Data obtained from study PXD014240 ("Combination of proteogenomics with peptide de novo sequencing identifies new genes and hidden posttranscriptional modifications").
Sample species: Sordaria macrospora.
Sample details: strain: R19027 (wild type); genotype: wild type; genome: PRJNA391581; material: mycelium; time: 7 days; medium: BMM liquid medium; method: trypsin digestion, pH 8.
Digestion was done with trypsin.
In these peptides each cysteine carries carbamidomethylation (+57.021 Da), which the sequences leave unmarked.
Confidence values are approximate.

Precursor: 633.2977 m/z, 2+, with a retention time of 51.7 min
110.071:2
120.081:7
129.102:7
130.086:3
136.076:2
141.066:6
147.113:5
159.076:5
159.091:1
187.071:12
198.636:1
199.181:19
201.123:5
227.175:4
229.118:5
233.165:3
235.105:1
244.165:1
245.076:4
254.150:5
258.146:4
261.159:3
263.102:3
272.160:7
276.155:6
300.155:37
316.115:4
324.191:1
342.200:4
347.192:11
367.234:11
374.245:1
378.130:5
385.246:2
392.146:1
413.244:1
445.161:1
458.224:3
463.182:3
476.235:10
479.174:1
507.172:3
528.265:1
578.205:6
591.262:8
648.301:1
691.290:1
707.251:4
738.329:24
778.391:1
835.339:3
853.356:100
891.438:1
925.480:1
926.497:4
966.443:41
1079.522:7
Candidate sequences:
#1 ADLIDFDEAEK, 0.99
Monoisotopic mass: 1264.5823 Da
Error: -1.2 ppm
Explained intensity: 85%
From protein: Arf-GAP domain-containing protein (SMACR_09463, A0A8S8ZI51)
Location: 264-274
Taxon: Sordaria macrospora
Neutral mass: 1264.581 Da
Peptide ends: one end was not made by the enzyme
Residues the ladder does not order: A1-D2
Explained peaks: 853.356 y7, 966.443 y8, 300.155 b3, 738.329 y6, 199.181 internal LI-CO, 187.071 b2, 347.192 y3, 476.235 y4, 591.262 y5, 272.160 a3, 1079.522 y9, 120.081 immonium F, 129.102 y1-H2O, 276.155 y2, 147.113 y1, 159.076 a2, 378.130 internal DFD, 201.123 internal DL-CO, 229.118 internal DL, 316.115 internal DEA, 258.146 y2-H2O, 245.076 internal DE, 342.200 internal DLI, 227.175 internal LI, 507.172 internal DFDE, 463.182 internal FDEA, 263.102 internal DF, 458.224 y4-H2O, 130.086 y1-NH3, 835.339 y7-H2O, 528.265 b5, 392.146 internal FDE, 235.105 internal DF-CO